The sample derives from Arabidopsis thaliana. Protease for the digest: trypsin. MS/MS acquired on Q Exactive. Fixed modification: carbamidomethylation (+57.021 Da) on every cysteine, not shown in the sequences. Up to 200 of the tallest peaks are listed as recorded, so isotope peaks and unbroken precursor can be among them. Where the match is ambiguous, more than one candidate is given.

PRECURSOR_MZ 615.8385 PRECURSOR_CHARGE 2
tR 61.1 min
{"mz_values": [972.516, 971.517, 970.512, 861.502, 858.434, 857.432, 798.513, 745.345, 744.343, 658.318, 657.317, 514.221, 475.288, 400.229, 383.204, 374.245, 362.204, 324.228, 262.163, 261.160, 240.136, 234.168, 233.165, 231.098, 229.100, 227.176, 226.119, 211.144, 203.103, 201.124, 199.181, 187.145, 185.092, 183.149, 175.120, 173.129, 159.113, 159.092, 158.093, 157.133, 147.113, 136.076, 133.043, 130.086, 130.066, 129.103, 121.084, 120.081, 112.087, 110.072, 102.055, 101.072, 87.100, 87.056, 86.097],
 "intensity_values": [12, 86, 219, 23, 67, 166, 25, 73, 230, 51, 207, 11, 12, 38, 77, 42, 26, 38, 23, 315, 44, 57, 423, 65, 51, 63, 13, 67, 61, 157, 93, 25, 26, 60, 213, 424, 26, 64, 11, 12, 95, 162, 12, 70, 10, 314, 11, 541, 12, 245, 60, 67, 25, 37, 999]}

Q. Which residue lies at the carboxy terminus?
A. Residue: arginine (R).

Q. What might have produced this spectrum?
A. {"FILLSPCPQR": 0.99}

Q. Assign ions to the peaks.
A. 175.120 y1, 400.229 y3, 657.317 y5, 744.343 y6, 857.432 y7, 970.512 y8, 261.160 b2, 374.245 b3, 158.093 y1-NH3, 383.204 y3-NH3, 233.165 a2, 173.129 internal LS-CO, 185.092 internal SP, 199.181 internal IL-CO, 201.124 internal LS, 226.119 internal PQ, 227.176 internal IL, 86.097 imm(L/I), 101.072 imm(Q), 112.087 imm(R-NH3), 120.081 imm(F), 133.043 imm(C(cam)), 87.100 imm(L/I) isotope, 121.084 imm(F) isotope, 234.168 a2 isotope, 262.163 b2 isotope, 658.318 y5 isotope, 745.345 y6 isotope, 858.434 y7 isotope, 971.517 y8 isotope, 972.516 y8 2nd isotope

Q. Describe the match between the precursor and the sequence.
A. +2.7 ppm, based on a calculated m/z of 615.8368.